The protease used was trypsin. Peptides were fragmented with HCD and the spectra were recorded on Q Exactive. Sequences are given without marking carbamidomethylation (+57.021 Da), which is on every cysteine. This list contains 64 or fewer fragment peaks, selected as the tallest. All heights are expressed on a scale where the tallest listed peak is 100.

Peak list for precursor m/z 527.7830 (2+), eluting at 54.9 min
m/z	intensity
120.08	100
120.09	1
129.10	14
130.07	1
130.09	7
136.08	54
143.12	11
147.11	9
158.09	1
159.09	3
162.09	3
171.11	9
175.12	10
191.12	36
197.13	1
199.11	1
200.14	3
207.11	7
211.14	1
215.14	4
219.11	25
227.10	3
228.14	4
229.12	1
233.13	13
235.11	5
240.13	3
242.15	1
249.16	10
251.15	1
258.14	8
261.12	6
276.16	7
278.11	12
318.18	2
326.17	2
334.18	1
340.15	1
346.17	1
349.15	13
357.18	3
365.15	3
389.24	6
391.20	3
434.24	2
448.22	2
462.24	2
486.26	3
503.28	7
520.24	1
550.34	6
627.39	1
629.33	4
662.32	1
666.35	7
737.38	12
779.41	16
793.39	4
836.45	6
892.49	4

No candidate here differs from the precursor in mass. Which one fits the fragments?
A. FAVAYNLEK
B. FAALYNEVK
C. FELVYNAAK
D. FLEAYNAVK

FAVAYNLEK, option A. Totals of matched b and y ions: 10 for A, 3 for B, 1 for C and 1 for D.

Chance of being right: 99%
Assigned peaks: 120.08 Imm-F; 129.10 y1-H2O; 130.09 y1-NH3; 136.08 Imm-Y; 143.12 internal AV-CO; 147.11 y1; 171.11 internal AV; 191.12 a2; 200.14 internal NL-CO; 207.11 internal AY-CO; 219.11 b2; 228.14 internal NL; 235.11 internal AY; 242.15 internal AVA; 258.14 y2-H2O; 276.16 y2; 278.11 internal YN; 318.18 b3; 334.18 internal VAY; 349.15 internal AYN; 357.18 internal NLE; 389.24 y3; 391.20 internal YNL; 462.24 internal AYNL; 486.26 y4-NH3; 503.28 y4; 520.24 internal YNLE; 666.35 y5; 737.38 y6; 779.41 b7; 836.45 y7